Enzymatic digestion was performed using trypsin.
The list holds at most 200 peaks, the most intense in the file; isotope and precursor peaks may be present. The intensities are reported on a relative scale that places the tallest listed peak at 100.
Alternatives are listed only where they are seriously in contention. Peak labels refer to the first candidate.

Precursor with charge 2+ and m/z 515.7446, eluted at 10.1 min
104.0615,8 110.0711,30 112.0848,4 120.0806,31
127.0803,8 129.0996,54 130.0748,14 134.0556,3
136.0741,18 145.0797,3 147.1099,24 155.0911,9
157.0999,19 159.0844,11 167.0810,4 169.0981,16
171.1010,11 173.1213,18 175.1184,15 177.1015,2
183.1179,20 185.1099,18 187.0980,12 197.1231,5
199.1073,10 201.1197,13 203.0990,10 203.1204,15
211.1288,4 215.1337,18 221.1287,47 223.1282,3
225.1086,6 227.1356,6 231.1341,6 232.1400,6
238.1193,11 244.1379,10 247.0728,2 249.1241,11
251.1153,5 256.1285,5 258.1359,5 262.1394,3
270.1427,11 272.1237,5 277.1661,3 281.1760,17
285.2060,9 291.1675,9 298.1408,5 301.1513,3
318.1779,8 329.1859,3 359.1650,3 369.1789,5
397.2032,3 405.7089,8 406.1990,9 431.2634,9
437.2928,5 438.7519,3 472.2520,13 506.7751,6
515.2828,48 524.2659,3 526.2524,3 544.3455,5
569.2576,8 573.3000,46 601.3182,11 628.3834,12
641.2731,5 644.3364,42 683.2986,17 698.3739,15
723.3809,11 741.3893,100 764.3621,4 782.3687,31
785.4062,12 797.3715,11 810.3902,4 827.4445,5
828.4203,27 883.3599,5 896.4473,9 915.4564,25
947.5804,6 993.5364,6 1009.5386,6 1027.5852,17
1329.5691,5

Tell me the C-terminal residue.
Lysine [K].

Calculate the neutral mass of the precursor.
1029.475 Da, from (m/z − 1.00728) × 2.

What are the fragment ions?
147.1099: y1 | 291.1675: y3 | 406.1990: y4 | 569.2576: y5 | 683.2986: y6 | 782.3687: y7 | 249.1241: b2 | 764.3621: y7-H2O | 221.1287: a2 | 120.0806: imm. F | 136.0741: imm. Y

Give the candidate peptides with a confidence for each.
TFVNYDGSK
Certainty: 99%
Competing matches: n/a

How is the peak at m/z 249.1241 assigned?
The ion b2 gives the peak at m/z 249.1241; it corresponds to the first 2 residues (TF), charge 1+.